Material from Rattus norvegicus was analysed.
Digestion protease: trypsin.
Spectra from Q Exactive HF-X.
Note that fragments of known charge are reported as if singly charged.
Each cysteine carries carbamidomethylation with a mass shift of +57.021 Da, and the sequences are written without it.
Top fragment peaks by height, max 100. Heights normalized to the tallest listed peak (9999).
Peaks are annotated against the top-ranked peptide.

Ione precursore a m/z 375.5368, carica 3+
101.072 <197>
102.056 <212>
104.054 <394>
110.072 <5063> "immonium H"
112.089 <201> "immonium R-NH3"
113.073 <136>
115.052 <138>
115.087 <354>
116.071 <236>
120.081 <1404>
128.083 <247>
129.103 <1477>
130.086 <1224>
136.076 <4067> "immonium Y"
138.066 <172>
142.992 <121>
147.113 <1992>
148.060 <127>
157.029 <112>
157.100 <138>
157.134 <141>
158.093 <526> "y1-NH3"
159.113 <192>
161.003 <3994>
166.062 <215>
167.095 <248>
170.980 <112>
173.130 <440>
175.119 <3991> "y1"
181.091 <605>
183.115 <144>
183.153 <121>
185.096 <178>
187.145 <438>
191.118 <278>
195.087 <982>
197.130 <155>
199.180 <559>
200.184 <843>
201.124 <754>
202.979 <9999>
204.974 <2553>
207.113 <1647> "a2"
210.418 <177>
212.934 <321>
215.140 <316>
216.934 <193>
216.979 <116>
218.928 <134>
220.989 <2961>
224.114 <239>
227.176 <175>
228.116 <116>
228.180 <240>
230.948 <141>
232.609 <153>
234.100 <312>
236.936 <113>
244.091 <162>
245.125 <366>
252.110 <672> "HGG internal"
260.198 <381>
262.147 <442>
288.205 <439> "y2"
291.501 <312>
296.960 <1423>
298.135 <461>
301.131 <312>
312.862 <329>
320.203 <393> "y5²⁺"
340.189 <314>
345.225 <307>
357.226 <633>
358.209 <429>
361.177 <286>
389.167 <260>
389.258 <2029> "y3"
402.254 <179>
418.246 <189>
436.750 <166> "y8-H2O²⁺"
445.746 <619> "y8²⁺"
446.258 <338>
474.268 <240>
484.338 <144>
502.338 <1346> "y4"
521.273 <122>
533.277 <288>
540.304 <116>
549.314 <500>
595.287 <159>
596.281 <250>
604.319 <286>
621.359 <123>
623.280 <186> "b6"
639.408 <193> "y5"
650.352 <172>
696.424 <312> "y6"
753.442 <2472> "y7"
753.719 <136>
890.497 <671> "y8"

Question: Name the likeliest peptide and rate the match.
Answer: AYHGGHLTIR (0.99)

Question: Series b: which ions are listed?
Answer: b6.

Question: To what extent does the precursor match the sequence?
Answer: A theoretical m/z of 375.5368 puts the error at -0.1 ppm.